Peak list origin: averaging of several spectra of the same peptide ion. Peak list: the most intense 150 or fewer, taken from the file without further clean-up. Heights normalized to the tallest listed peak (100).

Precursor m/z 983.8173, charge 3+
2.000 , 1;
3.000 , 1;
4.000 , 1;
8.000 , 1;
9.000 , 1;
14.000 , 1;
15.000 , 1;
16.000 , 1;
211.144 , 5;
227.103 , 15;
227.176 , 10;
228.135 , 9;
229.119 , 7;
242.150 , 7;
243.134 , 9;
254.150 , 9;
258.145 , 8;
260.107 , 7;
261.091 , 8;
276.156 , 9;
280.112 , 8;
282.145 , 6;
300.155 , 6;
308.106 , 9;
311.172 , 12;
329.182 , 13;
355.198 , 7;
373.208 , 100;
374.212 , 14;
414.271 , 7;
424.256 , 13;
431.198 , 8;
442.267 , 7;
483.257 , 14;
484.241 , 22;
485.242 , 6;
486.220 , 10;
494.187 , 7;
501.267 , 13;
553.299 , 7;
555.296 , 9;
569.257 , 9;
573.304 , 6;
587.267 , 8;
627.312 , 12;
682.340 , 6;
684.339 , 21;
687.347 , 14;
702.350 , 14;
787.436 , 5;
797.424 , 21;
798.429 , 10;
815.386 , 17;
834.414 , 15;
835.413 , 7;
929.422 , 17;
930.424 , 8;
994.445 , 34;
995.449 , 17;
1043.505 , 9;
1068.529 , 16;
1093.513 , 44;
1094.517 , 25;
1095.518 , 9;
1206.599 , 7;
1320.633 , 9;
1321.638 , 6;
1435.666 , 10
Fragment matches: 211.144: IP internal, 227.103: PE internal, 228.135: NI internal, 229.119: LD internal, 243.134: EI internal, 254.150: b(3)-H2O, 258.145: y(2)-H2O, 260.107: VC[+57.0215] internal, 261.091: ME internal, 276.156: y(2), 280.112: C[+57.0215]F-CO internal, 282.145: PTT-H2O internal, 300.155: PTT internal, 308.106: C[+57.0215]F internal, 311.172: b(4)-H2O, 329.182: b(4), 355.198: y(3)-H2O, 373.208: y(3), 374.212: y(3) M+1, 414.271: a(5), 424.256: b(5)-H2O, 431.198: GLME internal, 442.267: b(5), 483.257: y(4)-H2O, 484.241: y(4)-NH3, 485.242: y(4)-NH3 M+1, 486.220: PTTGE internal, 494.187: C[+57.0215]FW internal, 501.267: y(4), 555.296: b(6)-H2O, 573.304: b(6), 587.267: PTTGET internal, 684.339: b(7)-H2O, 687.347: y(5), 702.350: b(7), 797.424: b(8)-H2O, 798.429: b(8)-H2O M+1, 834.414: y(6), 835.413: y(6) M+1, 994.445: y(7), 995.449: y(7) M+1, 1093.513: y(8), 1094.517: y(8) M+1, 1095.518: y(8) M+2, 1206.599: y(9), 1320.633: y(10), 1321.638: y(10) M+1, 1435.666: y(11)
Best candidate: GTIGLMEIPTTGETLDNIVC[+57.0215]FWQPEK - 99%
Mods: carbamidomethylation on C20 | Matched intensity: 84% | Cleavages seen: 14 of 25 | Protein: Glucans biosynthesis protein D (mdoD, P40120) | Stretches of unproven order: G1-G4, I8-L15, E25-K26

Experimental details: Organism(s): Escherichia coli. Tandem mass spectra were obtained by HCD.